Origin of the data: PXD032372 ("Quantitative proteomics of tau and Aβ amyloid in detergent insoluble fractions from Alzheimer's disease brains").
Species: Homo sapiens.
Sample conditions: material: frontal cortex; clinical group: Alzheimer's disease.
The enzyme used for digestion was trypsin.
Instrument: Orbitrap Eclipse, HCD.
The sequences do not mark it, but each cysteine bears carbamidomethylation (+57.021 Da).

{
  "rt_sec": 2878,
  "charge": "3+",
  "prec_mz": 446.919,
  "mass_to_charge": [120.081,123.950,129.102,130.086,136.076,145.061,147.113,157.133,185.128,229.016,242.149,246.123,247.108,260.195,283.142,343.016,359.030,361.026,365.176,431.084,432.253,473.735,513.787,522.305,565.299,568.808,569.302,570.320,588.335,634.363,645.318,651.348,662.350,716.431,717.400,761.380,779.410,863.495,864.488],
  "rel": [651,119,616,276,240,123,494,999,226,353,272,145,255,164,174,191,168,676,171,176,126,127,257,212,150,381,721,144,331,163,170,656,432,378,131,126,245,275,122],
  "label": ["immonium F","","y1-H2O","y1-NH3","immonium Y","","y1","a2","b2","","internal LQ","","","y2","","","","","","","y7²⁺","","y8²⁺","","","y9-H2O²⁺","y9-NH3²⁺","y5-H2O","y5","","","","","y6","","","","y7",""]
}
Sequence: ALQYFKEQALK, probability 99%
Mods: none; Elemental formula: C63H99N15O17; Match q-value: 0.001; From protein: Heat shock 70 kDa protein 12A (HSPA12A, O43301); Location: 172-182; Measured neutral mass: 1337.735 Da; Termini: one end was not made by the enzyme; Order taken from the database: A1-L2, E7-A9